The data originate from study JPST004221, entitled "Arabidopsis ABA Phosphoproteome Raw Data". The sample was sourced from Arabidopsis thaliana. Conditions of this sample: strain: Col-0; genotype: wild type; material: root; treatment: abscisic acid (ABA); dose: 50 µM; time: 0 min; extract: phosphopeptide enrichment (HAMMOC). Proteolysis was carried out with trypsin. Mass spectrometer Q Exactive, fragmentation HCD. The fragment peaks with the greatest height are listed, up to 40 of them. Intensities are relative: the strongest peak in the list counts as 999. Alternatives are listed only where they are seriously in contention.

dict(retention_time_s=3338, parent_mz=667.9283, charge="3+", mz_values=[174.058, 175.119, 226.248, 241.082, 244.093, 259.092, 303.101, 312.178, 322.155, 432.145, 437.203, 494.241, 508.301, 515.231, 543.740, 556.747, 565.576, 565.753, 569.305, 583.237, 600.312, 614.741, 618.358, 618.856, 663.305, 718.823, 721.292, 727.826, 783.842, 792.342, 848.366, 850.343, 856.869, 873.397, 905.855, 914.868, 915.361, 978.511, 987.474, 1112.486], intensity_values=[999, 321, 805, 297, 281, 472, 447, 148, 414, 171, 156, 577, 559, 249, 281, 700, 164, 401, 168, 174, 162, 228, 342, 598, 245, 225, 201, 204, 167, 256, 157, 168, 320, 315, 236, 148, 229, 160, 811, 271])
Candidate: (ac)-MEEENVTSS(ph)PST(ph)PVHR
Conf.: low, 45%
Competing matches: (ac)-MEEENVTS(ph)SPST(ph)PVHR [very low, 25%]; (ac)-MEEENVTSS(ph)PS(ph)TPVHR [very low, 15%]; (ac)-MEEENVTS(ph)SPS(ph)TPVHR [very low, 10%]
The fragments leave the site open.
Neutral mass: 2000.763 Da
Fragment ions (best match): 174.058 b1+, 175.119 y1+, 303.101 b2+, 312.178 y2+, 432.145 b3+, 437.203 y7++, 508.301 y4+, 515.231 y9-H3PO4++, 565.753 y10-H3PO4++, 614.741 y10++, 721.292 y12++, 850.343 y14++, 873.397 y7+, 905.855 y15-H2O++, 914.868 y15++